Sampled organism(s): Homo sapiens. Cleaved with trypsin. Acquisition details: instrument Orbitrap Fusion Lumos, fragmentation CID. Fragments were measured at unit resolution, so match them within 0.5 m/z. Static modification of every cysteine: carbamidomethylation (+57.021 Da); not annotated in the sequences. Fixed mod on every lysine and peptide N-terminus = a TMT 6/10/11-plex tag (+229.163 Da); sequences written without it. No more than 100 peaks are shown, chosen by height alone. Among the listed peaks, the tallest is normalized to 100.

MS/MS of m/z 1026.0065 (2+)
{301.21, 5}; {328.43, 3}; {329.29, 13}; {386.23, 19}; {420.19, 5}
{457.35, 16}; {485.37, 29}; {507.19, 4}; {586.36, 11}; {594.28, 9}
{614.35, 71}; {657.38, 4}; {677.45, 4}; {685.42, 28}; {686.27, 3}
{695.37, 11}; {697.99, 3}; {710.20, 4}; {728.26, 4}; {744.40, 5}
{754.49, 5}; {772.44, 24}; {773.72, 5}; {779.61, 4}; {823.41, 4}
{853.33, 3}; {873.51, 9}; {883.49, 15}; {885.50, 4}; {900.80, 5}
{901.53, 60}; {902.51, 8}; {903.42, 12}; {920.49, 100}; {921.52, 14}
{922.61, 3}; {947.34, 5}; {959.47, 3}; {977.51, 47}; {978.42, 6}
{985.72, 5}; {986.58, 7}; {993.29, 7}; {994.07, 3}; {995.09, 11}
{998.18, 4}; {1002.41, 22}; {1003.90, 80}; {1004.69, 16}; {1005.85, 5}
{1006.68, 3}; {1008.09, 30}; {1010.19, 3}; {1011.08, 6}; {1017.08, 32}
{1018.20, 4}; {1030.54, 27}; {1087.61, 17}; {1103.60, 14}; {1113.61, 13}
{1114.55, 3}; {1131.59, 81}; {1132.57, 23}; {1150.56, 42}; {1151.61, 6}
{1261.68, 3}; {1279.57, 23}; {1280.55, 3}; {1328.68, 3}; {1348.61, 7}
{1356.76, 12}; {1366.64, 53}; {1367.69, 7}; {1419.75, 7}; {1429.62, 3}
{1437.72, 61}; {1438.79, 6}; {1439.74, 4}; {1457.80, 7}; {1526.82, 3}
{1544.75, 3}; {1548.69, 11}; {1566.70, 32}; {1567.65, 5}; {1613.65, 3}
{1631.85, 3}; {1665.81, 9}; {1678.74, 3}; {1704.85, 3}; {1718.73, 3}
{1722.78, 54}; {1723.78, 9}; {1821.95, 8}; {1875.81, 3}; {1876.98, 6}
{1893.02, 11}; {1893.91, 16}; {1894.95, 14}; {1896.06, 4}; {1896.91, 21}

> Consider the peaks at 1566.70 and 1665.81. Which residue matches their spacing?
Gap of 99.11 observed, consistent with residue mass 99.07 for valine (V).

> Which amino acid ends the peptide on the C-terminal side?
Arginine (R).

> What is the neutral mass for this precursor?
The calculation (m/z − 1.00728) × 2 returns 2049.998 Da.

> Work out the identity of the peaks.
y(4)	420.19
y(5) +S	507.19
y(6) +S	594.28
y(7) +T	695.37
y(8) +Q	823.41
y(9) +P	920.49
y(11) +ET	1150.56
y(12) +E	1279.57
y(13) +S	1366.64
y(14) +A	1437.72
y(15) +E	1566.70
y(16) +V	1665.81
y(17) +G	1722.78
b(1) +V	329.29
b(2) +G	386.23
b(3) +V	485.37
b(4) +E	614.35
b(5) +A	685.42
b(6) +S	772.44
b(7) +E	901.53
b(8) +E	1030.54
b(9) +T	1131.59
b(11) +PQ	1356.76
b(12) +T	1457.80
b(13) +S	1544.75
b(14) +S	1631.85
b(15) +S	1718.73
b(17) +SA	1876.98
y(9)-NH3	903.42
y(12)-H2O	1261.68
y(13)-H2O	1348.61
y(14)-H2O	1419.75
y(15)-H2O	1548.69
y(17)-H2O	1704.85
b(6)-H2O	754.49
b(7)-H2O	883.49
b(9)-H2O	1113.61
b(13)-H2O	1526.82
a(1)	301.21
a(3)	457.35
a(4)	586.36
a(5)	657.38
a(6)	744.40
a(7)	873.51
a(8)	1002.41
a(9)	1103.60
a(11)	1328.68
precursor-H2O²⁺	1017.08
b(5) iso1	686.27
y(9) iso1	921.52
b(9)-H2O iso1	1114.55
y(11) iso1	1151.61
y(12) iso1	1280.55
y(13) iso1	1367.69
y(14) iso1	1438.79
y(15) iso1	1567.65
y(17) iso1	1723.78

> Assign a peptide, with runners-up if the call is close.
1) VGVEASEETPQTSSSSAR (prob. 99%)

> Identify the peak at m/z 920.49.
You are looking at y(9) at m/z 920.49, which corresponds to the last 9 residues (PQTSSSSAR), charge 1+.

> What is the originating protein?
GRB10-interacting GYF protein 2 (GIGYF2, Q6Y7W6), residues 362 to 379.

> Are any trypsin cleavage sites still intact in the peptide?
Missed cleavages: none.

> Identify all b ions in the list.
b1, b2, b3, b4, b5, b6, b7, b8, b9, b11, b12, b13, b14, b15 and b17.